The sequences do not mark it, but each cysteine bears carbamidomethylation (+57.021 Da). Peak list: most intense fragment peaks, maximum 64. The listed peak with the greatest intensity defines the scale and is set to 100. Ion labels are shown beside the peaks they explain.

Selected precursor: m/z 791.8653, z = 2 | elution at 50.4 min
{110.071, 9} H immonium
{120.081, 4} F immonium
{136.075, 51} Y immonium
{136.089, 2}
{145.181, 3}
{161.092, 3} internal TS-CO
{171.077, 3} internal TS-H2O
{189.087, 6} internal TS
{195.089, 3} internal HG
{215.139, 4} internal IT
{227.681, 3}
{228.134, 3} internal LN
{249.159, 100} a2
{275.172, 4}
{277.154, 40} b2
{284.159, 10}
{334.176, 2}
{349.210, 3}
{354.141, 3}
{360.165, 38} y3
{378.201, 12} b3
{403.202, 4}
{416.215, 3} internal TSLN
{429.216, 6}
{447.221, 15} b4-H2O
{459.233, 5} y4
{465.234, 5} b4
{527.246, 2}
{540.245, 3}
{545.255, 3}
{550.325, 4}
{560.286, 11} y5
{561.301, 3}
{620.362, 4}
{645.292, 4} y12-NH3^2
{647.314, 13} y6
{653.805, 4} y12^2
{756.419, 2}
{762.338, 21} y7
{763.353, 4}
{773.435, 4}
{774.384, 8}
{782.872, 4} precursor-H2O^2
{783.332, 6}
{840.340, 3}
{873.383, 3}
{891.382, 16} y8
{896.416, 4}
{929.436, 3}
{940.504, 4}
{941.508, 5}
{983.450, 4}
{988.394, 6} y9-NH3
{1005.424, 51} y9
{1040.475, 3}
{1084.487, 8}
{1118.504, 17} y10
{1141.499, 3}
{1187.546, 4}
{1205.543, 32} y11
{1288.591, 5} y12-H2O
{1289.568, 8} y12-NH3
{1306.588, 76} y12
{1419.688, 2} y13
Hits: {"YITSLNEDSTVHGF": 0.90}
PTMs: none | Molecular formula: C70H103N17O25 | Calculated monoisotopic mass: 1581.7311 Da | Explained intensity: 82% | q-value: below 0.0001 | Species: Homo sapiens | Neutral mass: 1581.716 Da

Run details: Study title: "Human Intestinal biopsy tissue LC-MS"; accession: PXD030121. The material is from Homo sapiens. The sample: material: colon biopsy tissue; clinical group: severe ulcerative colitis; treatment: none (no infliximab history). The peptides result from digestion with trypsin. The peptide ions were fragmented by HCD; the mass spectrometer was Orbitrap Exploris 480.